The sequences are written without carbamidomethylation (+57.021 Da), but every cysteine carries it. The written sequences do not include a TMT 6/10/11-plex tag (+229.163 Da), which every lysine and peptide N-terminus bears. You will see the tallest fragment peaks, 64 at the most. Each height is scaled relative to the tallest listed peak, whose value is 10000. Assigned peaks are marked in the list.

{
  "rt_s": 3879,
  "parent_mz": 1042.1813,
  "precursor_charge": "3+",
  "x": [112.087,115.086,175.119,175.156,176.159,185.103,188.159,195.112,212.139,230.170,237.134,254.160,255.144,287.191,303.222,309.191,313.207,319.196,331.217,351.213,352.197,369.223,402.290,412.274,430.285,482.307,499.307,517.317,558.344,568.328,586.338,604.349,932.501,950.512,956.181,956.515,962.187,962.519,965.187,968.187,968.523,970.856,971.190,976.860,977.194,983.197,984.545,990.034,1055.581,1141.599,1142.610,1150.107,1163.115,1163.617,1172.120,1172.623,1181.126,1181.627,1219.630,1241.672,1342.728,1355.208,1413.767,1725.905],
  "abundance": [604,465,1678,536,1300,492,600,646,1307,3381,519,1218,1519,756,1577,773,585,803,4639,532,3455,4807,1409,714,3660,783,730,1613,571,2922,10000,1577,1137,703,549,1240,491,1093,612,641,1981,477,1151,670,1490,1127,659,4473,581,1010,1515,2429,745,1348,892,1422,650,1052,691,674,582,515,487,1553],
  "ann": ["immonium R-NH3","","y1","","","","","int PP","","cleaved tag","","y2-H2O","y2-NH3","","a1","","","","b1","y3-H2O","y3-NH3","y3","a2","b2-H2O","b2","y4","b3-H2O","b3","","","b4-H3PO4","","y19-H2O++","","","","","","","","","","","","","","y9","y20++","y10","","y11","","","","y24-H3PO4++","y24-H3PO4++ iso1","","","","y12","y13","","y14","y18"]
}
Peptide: TVSS(+79.97)PPTS(+79.97)PRPGSAATVSASTSNIIPPR
Reliability: 0.75
Other contenders: TVSSPPT(+79.97)S(+79.97)PRPGSAATVSASTSNIIPPR, probability 0.20
The site of the modification is ambiguous.
Taxon: Homo sapiens
Observed mass: 3123.522 Da

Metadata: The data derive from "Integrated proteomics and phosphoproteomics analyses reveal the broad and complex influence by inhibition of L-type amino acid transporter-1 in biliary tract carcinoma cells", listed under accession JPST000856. The sample material stems from Homo sapiens. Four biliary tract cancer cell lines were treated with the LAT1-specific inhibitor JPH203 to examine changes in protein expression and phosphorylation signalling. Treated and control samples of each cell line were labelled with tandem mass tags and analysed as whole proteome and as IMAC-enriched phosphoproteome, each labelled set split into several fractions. Conditions of this sample: strain: KKU-100; material: biliary tract cancer cells; extract: IMAC phosphopeptide enrichment. The proteins underwent trypsin digestion. The mass spectrometer used for acquisition was Q Exactive.